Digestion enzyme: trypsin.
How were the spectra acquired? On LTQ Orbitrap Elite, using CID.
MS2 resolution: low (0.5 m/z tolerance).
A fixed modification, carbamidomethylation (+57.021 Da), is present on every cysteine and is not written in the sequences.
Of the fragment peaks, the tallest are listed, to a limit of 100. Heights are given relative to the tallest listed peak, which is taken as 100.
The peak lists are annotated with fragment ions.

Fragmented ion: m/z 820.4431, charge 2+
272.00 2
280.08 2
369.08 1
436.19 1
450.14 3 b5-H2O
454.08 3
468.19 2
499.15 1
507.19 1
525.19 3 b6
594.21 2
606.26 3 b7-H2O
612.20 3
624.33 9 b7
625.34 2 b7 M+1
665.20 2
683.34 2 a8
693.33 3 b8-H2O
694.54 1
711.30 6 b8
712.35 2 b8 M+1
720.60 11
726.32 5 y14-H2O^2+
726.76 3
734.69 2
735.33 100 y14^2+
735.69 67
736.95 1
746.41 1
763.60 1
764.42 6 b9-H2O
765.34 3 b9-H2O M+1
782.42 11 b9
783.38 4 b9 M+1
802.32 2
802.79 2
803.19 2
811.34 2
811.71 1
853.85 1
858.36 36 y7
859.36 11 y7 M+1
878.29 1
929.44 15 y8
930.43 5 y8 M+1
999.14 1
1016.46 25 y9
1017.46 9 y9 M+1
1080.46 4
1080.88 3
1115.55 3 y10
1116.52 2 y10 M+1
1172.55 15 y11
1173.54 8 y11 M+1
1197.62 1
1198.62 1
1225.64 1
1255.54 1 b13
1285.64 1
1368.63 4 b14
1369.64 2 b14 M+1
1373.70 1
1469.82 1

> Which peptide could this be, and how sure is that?
AVPSIGVSAPDFNLPR
Reliability: almost certain, 99%

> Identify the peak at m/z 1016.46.
Assignment for m/z 1016.46: y9, i.e. the last 9 residues (SAPDFNLPR), charge 1+.

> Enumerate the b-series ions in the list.
b6, b7, b8, b9, b13 and b14.

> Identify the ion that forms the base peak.
At m/z 735.33: y14^2+, corresponding to the last 14 residues (PSIGVSAPDFNLPR), charge 2+.

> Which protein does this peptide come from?
thioredoxin-dependent peroxiredoxin (HLI17_17575, A0A7Y2W693, Rhizobium laguerreae), residues 2 to 17.